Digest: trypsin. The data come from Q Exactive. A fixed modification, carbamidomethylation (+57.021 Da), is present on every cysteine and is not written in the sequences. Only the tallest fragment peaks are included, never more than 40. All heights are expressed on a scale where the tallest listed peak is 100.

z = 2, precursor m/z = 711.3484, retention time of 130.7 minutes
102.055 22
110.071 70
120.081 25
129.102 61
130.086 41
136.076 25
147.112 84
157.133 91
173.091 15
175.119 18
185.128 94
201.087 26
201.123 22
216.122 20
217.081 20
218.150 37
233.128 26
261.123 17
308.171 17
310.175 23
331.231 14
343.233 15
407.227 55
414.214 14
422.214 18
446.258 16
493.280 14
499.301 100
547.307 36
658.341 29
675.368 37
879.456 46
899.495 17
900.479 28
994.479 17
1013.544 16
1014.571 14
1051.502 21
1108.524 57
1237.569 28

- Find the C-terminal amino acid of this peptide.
  It is lysine (K).

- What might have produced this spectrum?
  LAEGGDGFQTDIAK - 0.99

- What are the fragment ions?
  * 185.128 = b2
* 157.133 = a2
* 147.112 = y1
* 129.102 = y1-H2O
* 1108.524 = y11
* 879.456 = y8
* 130.086 = y1-NH3
* 675.368 = y6
* 218.150 = y2
* 547.307 = y5
* 658.341 = y6-NH3
* 1237.569 = y12
* 201.087 = internal AE
* 120.081 = imm(F)
* 102.055 = imm(E)
* 201.123 = y2-NH3
* 1051.502 = y10
* 217.081 = internal TD
* 994.479 = y9
* 446.258 = y4
* 173.091 = internal AE-CO
* 331.231 = y3
Likely co-fragmented peptide: LGHNVHLELPYK, 2+, precursor 710.39. Ions: b3 308.171, y2 310.175, y3 407.227, b4 422.214, y7 899.495, b9 1013.544